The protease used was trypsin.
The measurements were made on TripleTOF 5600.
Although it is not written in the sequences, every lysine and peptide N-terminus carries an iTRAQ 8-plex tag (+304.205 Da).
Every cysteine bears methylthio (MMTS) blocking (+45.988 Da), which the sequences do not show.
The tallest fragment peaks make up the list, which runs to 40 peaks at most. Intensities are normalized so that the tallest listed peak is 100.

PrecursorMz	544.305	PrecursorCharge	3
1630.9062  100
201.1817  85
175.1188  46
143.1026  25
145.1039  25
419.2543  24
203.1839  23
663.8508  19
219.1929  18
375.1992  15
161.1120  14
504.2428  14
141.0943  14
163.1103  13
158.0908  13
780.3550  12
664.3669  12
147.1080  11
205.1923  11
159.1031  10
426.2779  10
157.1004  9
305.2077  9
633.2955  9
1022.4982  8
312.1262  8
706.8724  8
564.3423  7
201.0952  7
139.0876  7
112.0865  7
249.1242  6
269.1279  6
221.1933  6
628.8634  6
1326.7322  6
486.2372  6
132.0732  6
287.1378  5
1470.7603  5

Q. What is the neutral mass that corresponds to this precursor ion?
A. In daltons, 1629.893, from (m/z − 1.00728) × 3.

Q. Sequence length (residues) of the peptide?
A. 8 residues in total.

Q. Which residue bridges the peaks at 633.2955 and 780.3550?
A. Taking the difference yields 147.0595, in agreement with phenylalanine (F), residue mass 147.0684.

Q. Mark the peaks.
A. y1 +R = 175.1188, y3 +AE = 375.1992, y4 +E = 504.2428, y5 +E = 633.2955, y6 +F = 780.3550, b1 +N = 419.2543, b2^2+ +K = 426.2779, b4^2+ +FE = 564.3423, b5^2+ +E = 628.8634, b6^2+ +A = 664.3669, y1-17 = 158.0908, y2-17 = 287.1378, y4-18 = 486.2372, parent = 1630.9062, immonium R-17 = 112.0865

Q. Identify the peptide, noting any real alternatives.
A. NKFEEAER, very strong